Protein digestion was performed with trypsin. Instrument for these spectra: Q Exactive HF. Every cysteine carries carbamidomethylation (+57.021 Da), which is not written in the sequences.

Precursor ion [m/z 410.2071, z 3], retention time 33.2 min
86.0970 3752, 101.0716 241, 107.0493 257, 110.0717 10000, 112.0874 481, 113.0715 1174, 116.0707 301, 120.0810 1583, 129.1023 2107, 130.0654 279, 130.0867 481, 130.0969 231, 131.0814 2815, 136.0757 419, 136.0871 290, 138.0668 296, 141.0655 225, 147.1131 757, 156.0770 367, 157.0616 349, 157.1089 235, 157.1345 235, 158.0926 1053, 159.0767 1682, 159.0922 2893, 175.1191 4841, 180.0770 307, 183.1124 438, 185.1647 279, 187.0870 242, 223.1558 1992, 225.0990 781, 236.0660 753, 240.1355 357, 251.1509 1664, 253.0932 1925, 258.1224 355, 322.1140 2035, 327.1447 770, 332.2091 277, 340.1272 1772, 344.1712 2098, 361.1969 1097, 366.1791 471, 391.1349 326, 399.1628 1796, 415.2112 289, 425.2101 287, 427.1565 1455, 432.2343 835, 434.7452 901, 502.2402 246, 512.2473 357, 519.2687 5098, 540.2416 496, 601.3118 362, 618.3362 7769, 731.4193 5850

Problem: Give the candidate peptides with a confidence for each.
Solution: ASSDHLVSAWR
Estimated confidence: 0.99

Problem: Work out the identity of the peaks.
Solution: 175.1191 = y1, 361.1969 = y2, 432.2343 = y3, 519.2687 = y4, 618.3362 = y5, 731.4193 = y6, 434.7452 = y7(2+), 159.0767 = b2, 157.1089 = y1-H2O, 158.0926 = y1-NH3, 344.1712 = y2-NH3, 415.2112 = y3-NH3, 502.2402 = y4-NH3, 601.3118 = y5-NH3, 141.0655 = b2-H2O, 131.0814 = a2, 223.1558 = int HL-CO, 225.0990 = int DH-CO, 251.1509 = int HL, 253.0932 = int DH, 258.1224 = int AW, 322.1140 = int SDH-H2O, 340.1272 = int SDH, 366.1791 = int DHL, 427.1565 = int SSDH, 86.0970 = imm(L/I), 110.0717 = imm(H), 112.0874 = imm(R-NH3), 159.0922 = imm(W)

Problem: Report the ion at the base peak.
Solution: m/z 110.0717 is due to imm(H), that is, the immonium ion of histidine.